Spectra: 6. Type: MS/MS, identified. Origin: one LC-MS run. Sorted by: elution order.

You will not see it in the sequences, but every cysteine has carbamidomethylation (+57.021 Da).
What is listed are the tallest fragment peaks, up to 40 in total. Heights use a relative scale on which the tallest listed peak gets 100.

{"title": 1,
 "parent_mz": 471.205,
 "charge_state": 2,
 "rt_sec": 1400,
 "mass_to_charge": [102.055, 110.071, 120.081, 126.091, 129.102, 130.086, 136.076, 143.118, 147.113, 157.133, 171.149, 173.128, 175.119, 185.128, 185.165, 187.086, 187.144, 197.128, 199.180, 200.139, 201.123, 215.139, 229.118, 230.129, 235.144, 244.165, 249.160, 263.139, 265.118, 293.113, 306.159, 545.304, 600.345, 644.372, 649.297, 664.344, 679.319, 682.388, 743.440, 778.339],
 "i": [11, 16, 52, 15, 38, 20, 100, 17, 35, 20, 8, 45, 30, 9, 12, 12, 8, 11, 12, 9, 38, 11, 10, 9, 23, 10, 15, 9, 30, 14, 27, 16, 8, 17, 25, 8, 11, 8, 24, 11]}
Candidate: YEIDDMR 0.95
Matched peaks:
102.06 imm. E
136.08 imm. Y
175.12 y1
265.12 a2
293.11 b2
306.16 y2
649.30 y5
778.34 y6

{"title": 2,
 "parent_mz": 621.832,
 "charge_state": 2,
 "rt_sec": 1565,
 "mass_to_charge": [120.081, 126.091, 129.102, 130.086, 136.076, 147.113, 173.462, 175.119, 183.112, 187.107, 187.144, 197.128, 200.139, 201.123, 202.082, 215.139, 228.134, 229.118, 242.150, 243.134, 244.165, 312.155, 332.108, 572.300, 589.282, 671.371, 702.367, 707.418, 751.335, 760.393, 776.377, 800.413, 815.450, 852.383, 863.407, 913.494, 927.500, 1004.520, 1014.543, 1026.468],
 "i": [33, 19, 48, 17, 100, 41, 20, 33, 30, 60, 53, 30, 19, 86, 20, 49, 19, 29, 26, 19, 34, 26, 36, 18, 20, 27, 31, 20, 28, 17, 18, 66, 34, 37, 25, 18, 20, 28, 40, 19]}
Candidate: EVTIEVEQAPK 0.99
Matched peaks:
129.10 y1-18
130.09 y1-17
147.11 y1
201.12 a2
229.12 b2
244.17 y2
312.16 b3-18
572.30 b5
671.37 b6
800.41 b7
913.49 y8
1014.54 y9

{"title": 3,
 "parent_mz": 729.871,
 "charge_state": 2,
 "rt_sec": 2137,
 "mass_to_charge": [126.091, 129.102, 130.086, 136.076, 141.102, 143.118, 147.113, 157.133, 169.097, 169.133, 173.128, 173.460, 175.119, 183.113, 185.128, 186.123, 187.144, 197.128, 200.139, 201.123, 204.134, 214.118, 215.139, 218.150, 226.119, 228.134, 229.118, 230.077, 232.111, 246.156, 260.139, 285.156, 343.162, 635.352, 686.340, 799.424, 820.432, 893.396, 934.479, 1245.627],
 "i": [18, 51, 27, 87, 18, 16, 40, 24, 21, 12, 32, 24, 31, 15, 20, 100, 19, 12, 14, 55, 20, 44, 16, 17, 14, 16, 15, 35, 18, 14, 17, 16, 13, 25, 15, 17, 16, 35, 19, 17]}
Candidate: NVANTDNVNWIAK 0.90
Matched peaks:
129.10 y1-18
130.09 y1-17
147.11 y1
186.12 a2
200.14 y2-18
201.12 y2-17
214.12 b2
218.15 y2
285.16 b3
1245.63 y11

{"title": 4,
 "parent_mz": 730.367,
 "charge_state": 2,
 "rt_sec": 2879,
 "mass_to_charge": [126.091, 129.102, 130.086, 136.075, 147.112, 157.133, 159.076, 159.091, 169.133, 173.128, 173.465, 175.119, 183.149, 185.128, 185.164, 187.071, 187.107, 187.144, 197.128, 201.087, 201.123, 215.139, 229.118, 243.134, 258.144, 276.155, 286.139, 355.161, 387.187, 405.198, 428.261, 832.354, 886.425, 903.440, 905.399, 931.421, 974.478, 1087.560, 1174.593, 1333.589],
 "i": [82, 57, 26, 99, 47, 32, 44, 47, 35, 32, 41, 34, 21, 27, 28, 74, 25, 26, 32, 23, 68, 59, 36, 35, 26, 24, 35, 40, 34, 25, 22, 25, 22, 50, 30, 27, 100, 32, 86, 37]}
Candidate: DAVSLAEQQIEEK 0.99
Matched peaks:
129.10 y1-18
130.09 y1-17
147.11 y1
157.13 int(LA-28)
159.08 a2
173.13 int(SL-28)
185.13 int(LA)
187.07 b2
187.11 int(VS)
201.09 int(AE)
201.12 int(SL)
215.14 int(IE-28)
243.13 int(IE)
258.14 a3
276.16 y2
286.14 b3
355.16 b4-18
387.19 y3-18
405.20 y3
903.44 y7
974.48 y8
1087.56 y9
1174.59 y10

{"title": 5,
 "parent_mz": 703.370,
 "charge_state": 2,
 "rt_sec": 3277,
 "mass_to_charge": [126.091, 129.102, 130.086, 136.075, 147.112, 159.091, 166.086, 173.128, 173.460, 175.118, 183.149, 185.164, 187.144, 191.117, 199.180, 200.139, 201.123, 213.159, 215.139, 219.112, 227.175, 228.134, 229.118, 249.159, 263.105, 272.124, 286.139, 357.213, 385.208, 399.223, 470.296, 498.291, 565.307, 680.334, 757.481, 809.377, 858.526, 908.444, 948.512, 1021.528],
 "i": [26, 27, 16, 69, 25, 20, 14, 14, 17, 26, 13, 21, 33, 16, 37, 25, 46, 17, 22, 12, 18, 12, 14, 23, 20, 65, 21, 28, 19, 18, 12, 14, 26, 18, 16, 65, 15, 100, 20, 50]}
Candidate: VGDLLVEDYNLR 0.99
Matched peaks:
129.10 a2
136.08 imm. Y
175.12 y1
185.16 int(LV-28)
199.18 int(LL-28)
200.14 int(NL-28)
201.12 int(DL-28)
213.16 int(LV)
227.18 int(LL)
228.13 int(NL)
229.12 int(DL)
272.12 b3
286.14 int(GDL)
357.21 a4
385.21 b4
399.22 int(GDLL)
470.30 a5
498.29 b5
565.31 y4
680.33 y5
809.38 y6
908.44 y7
1021.53 y8

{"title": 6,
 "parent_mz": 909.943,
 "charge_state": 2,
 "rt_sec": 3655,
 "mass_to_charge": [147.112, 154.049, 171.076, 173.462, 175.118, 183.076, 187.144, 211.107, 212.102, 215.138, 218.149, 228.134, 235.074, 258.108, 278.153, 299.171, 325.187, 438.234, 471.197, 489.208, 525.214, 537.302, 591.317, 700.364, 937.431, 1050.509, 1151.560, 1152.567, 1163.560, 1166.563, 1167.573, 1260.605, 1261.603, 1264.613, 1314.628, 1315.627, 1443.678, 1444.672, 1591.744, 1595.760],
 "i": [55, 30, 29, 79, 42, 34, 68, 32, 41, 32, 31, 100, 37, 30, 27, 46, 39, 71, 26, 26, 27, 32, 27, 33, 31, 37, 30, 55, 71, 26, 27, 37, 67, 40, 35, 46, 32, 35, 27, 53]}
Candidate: VQAEDITEDNIAEIMK 0.90
Matched peaks:
147.11 y1
211.11 b2-17
228.13 b2
278.15 y2
299.17 b3
591.32 y5
1163.56 y10
1591.74 y14

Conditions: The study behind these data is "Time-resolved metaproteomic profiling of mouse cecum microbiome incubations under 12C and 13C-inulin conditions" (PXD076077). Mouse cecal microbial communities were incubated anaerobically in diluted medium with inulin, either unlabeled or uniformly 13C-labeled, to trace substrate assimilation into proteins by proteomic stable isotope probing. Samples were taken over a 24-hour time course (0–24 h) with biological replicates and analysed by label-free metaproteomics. enzyme=trypsin. Note that the data were acquired on Orbitrap Fusion with HCD fragmentation.